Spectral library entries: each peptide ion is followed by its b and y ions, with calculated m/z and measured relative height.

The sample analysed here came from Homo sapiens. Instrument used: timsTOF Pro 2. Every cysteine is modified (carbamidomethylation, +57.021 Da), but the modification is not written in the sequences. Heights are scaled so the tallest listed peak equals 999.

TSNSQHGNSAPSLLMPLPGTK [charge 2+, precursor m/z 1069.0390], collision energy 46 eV
402.235/947 = y4
515.319/227 = y5
518.221/863 = b5
612.372/733 = y6
655.279/999 = b6
826.344/681 = b8
856.496/739 = y8
913.376/753 = b9
984.413/720 = b10
1525.706/415 = b15

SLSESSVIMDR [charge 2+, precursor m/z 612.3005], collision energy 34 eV
288.155/238 = b3
290.146/579 = y2
417.198/379 = b4
421.186/254 = y3
504.230/299 = b5
534.270/386 = y4
633.339/333 = y5
690.330/333 = b7
720.371/382 = y6
807.403/999 = y7
936.445/325 = y8
1023.478/454 = y9

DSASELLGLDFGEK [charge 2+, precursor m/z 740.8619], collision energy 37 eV
274.103/128 = b3
333.177/247 = y3
480.245/199 = y4
490.178/325 = b5
595.272/999 = y5
603.262/770 = b6
708.356/307 = y6
716.346/188 = b7
765.378/793 = y7
773.368/243 = b8
878.462/156 = y8
991.546/433 = y9
1120.589/183 = y10
1207.620/160 = y11